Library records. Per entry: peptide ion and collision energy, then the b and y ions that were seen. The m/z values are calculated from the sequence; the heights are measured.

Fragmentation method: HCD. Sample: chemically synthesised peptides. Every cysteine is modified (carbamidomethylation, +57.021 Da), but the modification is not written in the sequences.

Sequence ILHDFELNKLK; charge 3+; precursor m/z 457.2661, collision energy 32
147.113: 28 "y1"
227.175: 9 "b2"
240.134: 4 "b4^2"
251.671: 4 "y4^2"
260.197: 28 "y2"
308.213: 8 "y5^2"
313.668: 1 "b5^2"
364.234: 17 "b3"
378.190: 5 "b6^2"
388.292: 18 "y3"
446.269: 4 "y7^2"
479.261: 21 "b4"
502.335: 53 "y4"
503.782: 8 "y8^2"
555.801: 3 "b9^2"
572.311: 100 "y9^2"
612.343: 2 "b10^2"
615.419: 36 "y5"
626.330: 18 "b5"
628.854: 30 "y10^2"
744.461: 13 "y6"
755.372: 34 "b6"
868.456: 4 "b7"
891.530: 20 "y7"
982.499: 2 "b8"
1006.557: 34 "y8"
1110.594: 2 "b9"

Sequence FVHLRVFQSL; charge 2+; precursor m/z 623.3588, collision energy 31
110.071: 19 "imm H"
132.102: 9 "y1"
247.144: 13 "b2"
327.198: 6 "b5^2"
347.193: 5 "y3"
376.732: 4 "b6^2"
384.203: 27 "b3"
450.266: 7 "b7^2"
494.261: 2 "y4"
497.287: 4 "b4"
500.290: 100 "y8^2"
514.295: 32 "b8^2"
549.825: 7 "y9^2"
557.811: 19 "b9^2"
653.388: 10 "b5"
749.430: 17 "y6"
752.457: 8 "b6"
862.515: 34 "y7"
899.525: 13 "b7"
999.573: 42 "y8"
1027.584: 14 "b8"
1098.642: 2 "y9"
1114.616: 3 "b9"

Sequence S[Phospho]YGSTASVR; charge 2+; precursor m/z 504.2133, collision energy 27
175.119: 6 "y1"
274.187: 1 "y2"
331.069: 5 "b2"
361.219: 12 "y3"
388.090: 3 "b3"
420.714: 2 "y8^2"
432.257: 17 "y4"
533.304: 25 "y5"
620.336: 100 "y6"
677.358: 79 "y7"
840.421: 12 "y8"

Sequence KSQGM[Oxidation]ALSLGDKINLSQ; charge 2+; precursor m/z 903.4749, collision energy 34
147.076: 68 "y1"
216.134: 16 "b2"
234.108: 100 "y2"
344.193: 16 "b3"
347.193: 16 "y3"
401.214: 7 "b4"
461.235: 19 "y4"
548.250: 9 "b5"
619.287: 19 "b6"
673.361: 35 "b13^2"
702.414: 18 "y6"
730.382: 37 "b14^2"
732.371: 49 "b7"
786.924: 19 "b15^2"
819.403: 26 "b8"
830.440: 12 "b16^2"
839.427: 9 "y16^2"
874.463: 28 "y8"
932.487: 32 "b9"
987.547: 14 "y9"
989.508: 12 "b10"
1074.579: 26 "y10"
1104.535: 51 "b11"
1187.663: 5 "y11"
1232.630: 12 "b12"
1258.700: 7 "y12"
1345.714: 5 "b13"